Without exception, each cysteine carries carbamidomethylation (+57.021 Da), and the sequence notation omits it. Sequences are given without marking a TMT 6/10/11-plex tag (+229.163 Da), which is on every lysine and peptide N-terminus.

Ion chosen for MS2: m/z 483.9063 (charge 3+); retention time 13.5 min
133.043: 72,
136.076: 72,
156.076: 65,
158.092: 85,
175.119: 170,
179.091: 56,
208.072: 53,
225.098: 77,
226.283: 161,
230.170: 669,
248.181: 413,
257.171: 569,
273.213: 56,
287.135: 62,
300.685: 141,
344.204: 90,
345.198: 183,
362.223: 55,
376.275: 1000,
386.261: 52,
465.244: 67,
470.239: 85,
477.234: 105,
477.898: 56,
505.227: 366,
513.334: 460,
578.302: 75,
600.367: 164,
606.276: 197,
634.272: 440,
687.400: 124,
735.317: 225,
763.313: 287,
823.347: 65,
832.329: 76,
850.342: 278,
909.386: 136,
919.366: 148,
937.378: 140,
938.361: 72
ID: DCEESSHK (confidence 99%)
Chemical formula: C53[13C]8H98N14[15N]2O22S; Precursor mass error: -0.0 ppm; Bonds covered: 7 of 7; Protein match: Protein FRA10AC1 (FRA10AC1, Q70Z53); Location: 239-246; Protein's organism: Homo sapiens; Order not shown by the fragments: none
Fragment matches: imm(C(cam)) = 133.043, int(SH) = 225.098, cleaved tag = 230.170, y2²⁺ = 257.171, y3²⁺ = 300.685, y4²⁺ = 344.204, b1 = 345.198, y1 = 376.275, a2 = 477.234, p-H2O³⁺ = 477.898, b2 = 505.227, y2 = 513.334, y3 = 600.367, a3 = 606.276, b3 = 634.272, y4 = 687.400, a4 = 735.317, b4 = 763.313, b5-H2O = 832.329, b5 = 850.342, a6 = 909.386, b6-H2O = 919.366, b6 = 937.378

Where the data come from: This one is from Homo sapiens. The proteins underwent trypsin digestion. Spectra were recorded on Orbitrap Fusion using HCD fragmentation.